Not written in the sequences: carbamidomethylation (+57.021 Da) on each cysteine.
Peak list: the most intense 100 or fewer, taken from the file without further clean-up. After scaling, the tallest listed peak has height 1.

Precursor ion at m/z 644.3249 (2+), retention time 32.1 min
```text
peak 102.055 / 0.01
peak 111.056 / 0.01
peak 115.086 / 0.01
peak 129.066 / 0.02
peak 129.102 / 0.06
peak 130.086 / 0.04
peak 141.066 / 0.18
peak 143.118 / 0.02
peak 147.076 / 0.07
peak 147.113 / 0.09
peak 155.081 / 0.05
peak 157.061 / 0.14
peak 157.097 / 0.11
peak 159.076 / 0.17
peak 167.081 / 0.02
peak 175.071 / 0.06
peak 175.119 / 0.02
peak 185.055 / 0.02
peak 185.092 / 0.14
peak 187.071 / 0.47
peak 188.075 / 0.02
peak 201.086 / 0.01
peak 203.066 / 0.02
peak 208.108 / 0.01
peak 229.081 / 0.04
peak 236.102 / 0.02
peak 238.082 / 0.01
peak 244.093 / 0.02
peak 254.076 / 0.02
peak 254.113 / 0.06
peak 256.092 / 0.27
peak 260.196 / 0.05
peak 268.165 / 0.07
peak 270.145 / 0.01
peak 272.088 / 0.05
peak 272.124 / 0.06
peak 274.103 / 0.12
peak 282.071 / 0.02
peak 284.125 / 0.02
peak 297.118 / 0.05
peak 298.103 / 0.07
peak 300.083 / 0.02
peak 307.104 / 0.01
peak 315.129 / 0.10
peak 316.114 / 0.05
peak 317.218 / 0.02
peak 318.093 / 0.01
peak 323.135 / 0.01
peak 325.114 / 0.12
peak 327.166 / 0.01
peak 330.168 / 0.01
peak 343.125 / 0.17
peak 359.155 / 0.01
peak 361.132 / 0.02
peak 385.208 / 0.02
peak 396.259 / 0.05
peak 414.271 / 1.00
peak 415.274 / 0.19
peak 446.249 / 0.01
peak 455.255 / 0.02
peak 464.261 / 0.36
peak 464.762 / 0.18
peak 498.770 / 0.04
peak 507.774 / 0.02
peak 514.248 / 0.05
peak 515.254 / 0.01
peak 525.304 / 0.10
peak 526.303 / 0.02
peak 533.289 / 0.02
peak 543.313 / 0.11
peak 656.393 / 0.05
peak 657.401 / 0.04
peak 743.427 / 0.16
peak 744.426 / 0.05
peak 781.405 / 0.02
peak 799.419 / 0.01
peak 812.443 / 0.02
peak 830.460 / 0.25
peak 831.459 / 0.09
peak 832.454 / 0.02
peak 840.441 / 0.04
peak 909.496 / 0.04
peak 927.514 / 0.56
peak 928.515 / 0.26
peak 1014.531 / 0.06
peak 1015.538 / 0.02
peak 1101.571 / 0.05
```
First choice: ADSSPSSIEPGLK (prob. 0.99)
Mods: none | Theoretical neutral mass: 1286.6354 Da | Cleavages seen: 11 of 12 | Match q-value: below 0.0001 | Precursor neutral mass: 1286.635 Da | Order not shown by the fragments: A1-D2
Ions assigned: [(414.271, "y4"), (927.514, "y9"), (187.071, "b2"), (464.261, "y9++"), (256.092, "b3-H2O"), (928.515, "y9 iso1"), (830.460, "y8"), (415.274, "y4 iso1"), (464.762, "y9++ iso1"), (343.125, "b4-H2O"), (159.076, "a2"), (743.427, "y7"), (185.092, "internal SP"), (157.061, "internal SS-H2O"), (274.103, "b3"), (157.097, "internal SP-CO"), (543.313, "y5"), (525.304, "y5-H2O"), (147.113, "y1"), (831.459, "y8 iso1"), (147.076, "internal SS-CO"), (268.165, "internal PGL"), (129.102, "y1-H2O"), (175.071, "internal SS"), (254.113, "internal SSP-H2O"), (272.124, "internal SSP"), (656.393, "y6"), (514.248, "internal PSSIE"), (260.196, "y2"), (744.426, "y7 iso1"), (155.081, "internal PG"), (396.259, "y4-H2O"), (1101.571, "y11"), (909.496, "y9-H2O"), (657.401, "y6 iso1"), (130.086, "y1-NH3"), (498.770, "y10-H2O++"), (185.055, "internal DS-H2O"), (317.218, "y3"), (526.303, "y5-H2O iso1"), (455.255, "y9-H2O++"), (203.066, "internal DS"), (167.081, "internal SP-H2O"), (361.132, "b4"), (385.208, "internal PSSI"), (812.443, "y8-H2O"), (507.774, "y10++"), (284.125, "internal EPG"), (188.075, "b2 iso1"), (330.168, "internal SIE"), (515.254, "internal PSSIE iso1"), (359.155, "internal SSPS"), (102.055, "immonium E")]

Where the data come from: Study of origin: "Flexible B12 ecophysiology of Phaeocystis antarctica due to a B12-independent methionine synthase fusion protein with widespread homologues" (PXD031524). Sample origin: Phaeocystis antarctica. Tryptic digests of culture proteins; trap and C18 reverse-phase nano-LC (140 min gradient) on a Q Exactive Orbitrap, data-dependent top-10 MS2, label-free. Digestion was done with trypsin. The spectra were recorded on Q Exactive.